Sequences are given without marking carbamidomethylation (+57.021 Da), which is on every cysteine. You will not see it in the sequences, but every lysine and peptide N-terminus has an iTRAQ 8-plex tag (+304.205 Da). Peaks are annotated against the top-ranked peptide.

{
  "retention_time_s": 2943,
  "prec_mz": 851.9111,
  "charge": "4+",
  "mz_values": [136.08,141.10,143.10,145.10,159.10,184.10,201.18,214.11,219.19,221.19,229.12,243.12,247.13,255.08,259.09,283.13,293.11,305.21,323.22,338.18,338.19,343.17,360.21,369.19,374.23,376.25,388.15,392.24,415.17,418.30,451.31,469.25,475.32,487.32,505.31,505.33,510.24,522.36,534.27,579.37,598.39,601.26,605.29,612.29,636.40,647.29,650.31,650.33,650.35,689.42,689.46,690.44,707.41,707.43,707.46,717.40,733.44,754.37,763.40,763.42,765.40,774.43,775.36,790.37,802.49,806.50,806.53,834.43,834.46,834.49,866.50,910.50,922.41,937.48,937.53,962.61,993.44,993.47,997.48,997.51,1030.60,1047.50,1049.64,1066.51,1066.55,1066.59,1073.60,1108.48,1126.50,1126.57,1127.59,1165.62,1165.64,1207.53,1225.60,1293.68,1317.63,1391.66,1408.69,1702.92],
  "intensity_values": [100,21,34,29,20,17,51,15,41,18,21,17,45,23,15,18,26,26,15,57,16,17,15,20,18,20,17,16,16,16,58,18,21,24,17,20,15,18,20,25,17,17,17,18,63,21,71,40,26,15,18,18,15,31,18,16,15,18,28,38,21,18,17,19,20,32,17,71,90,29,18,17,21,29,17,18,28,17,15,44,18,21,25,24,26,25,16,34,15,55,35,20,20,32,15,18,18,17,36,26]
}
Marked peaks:
* 338.18 = y2
* 510.24 = y4
* 647.29 = y5
* 775.36 = y6
* 922.41 = y7
* 993.44 = y8
* 1108.48 = y9
* 1207.53 = y10
* 1391.66 = y12
* 790.37 = y14²⁺
* 650.33 = b3
* 763.42 = b4
* 834.46 = b5
* 997.51 = b6
* 1126.57 = b7
* 1225.60 = b8
* 136.08 = imm(Y)
* 305.21 = cleaved tag
Top candidate: TEDIAYEVSGDQNVSTALVDAFQHGDYR
Probability correct: 99%
Runners-up: n/a
Matched intensity: 26%; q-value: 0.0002; Order not shown by the fragments: T1-D3, S9-V14, S15-T16, A17-L18, G25-D26, Y27-R28
Likely interfering peptide: AVGNAGYEVGADVSGVVAGGAK, 3+, precursor 852.80. Ions: y1 451.31, b2 475.32, y2 522.36, y4 636.40, y5 707.43, y6 806.50, b8 1066.55, b9 1165.62

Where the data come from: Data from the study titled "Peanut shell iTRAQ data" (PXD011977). This one is from Arachis hypogaea. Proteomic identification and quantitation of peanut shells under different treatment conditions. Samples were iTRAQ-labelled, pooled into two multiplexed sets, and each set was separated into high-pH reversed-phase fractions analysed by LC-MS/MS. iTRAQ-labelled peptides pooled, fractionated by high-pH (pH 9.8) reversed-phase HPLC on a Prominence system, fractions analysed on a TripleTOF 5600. Experimental condition: run type: fraction series; material: shell; extract: high-pH reversed-phase peptide fraction; itraq channels: mixed treatment conditions. Proteins were subjected to digestion with trypsin. Measurements were performed with TripleTOF 5600 as the instrument.